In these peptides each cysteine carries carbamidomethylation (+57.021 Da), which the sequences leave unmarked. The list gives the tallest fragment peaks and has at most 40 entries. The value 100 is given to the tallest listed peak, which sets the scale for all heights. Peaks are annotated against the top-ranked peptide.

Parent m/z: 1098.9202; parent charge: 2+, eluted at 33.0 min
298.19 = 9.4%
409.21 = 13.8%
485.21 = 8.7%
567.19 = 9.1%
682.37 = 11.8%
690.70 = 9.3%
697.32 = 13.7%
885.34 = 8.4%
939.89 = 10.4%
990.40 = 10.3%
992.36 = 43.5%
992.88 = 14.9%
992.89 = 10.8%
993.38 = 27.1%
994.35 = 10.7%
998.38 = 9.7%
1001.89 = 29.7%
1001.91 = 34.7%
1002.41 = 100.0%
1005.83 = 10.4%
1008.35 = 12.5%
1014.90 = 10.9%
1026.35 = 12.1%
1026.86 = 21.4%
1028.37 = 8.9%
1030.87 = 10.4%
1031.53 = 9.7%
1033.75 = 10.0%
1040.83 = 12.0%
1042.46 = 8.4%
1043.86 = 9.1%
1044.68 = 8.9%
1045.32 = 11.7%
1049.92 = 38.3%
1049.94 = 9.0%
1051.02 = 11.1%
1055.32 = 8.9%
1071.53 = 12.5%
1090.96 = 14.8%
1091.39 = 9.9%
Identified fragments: 992.36 [y16²⁺], 409.21 [y3], 697.32 [b6], 992.89 [y17-H3PO4²⁺], 1091.39 [y9], 1049.94 [precursor-H3PO4²⁺]
Sequence: NVPQEES[Phospho]LEDS[Phospho]DVDADFK
Estimated probability: 90%
Formula: C85H131N21O43P2
Error: +3.3 ppm
Share of listed intensity explained: 16%
Bonds covered: 4 of 17
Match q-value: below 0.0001
From protein: Importin subunit alpha-4 (KPNA3, O00505)
Order not fixed by the main ion series: N1-V2, P3-E6, S7-E9, D10-A15, D16-K18

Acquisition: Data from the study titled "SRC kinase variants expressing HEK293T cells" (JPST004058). The material is from Homo sapiens. The sample: strain: HEK293T; material: cell lysate; extract: TiO2 phosphopeptide enrichment; genotype: GFP only (control). Protease used: trypsin.